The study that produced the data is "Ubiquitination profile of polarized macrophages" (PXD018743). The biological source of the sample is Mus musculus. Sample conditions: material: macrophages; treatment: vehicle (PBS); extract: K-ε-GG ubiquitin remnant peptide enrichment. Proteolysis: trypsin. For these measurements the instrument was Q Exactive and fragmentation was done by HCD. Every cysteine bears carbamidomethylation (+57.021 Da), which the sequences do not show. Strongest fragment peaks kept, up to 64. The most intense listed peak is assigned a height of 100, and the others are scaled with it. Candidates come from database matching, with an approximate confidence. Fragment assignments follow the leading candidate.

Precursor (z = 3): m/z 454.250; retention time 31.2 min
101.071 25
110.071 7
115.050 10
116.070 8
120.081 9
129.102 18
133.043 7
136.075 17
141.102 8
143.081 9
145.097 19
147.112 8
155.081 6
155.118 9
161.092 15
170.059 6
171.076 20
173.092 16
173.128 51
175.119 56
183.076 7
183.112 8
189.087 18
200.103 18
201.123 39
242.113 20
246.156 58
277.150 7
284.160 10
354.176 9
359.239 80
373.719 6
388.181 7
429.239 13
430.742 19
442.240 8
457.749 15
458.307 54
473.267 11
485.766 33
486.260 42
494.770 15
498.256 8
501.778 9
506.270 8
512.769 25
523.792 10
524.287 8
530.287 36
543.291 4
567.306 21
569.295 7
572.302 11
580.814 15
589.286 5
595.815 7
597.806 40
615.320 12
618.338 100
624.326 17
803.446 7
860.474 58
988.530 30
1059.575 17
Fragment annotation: 101.071 Imm-Q; 133.043 Imm-C(cam); 145.097 TA-CO internal; 155.081 TA-H2O internal; 161.092 ST-CO internal; 171.076 ST-H2O internal; 173.092 TA internal; 173.128 a2; 175.119 y1; 183.112 b2-H2O; 189.087 ST internal; 200.103 AQ internal; 201.123 b2; 246.156 y2; 284.160 b3-H2O; 359.239 y3; 388.181 STAQ internal; 430.742 y6^2+; 442.240 AQK(gg) internal; 458.307 y4; 486.260 y7-NH3^2+; 494.770 y7^2+; 530.287 y8^2+; 543.291 TAQK(gg) internal; 572.302 y9-NH3^2+; 580.814 y9^2+; 615.320 y10-H2O^2+; 618.338 y5; 624.326 y10^2+; 860.474 y6; 988.530 y7; 1059.575 y8
Candidates, best first: {"ISTAQK(gg)CVLAR": 0.99}
PTMs: a diglycine remnant of ubiquitin on K6 | Share of listed intensity explained: 70% | Bonds covered: 10 of 10 | Source protein: MKIAA0225 protein (Nup205, Q6ZQG1) | Protein's organism: Mus musculus | Order taken from the database: none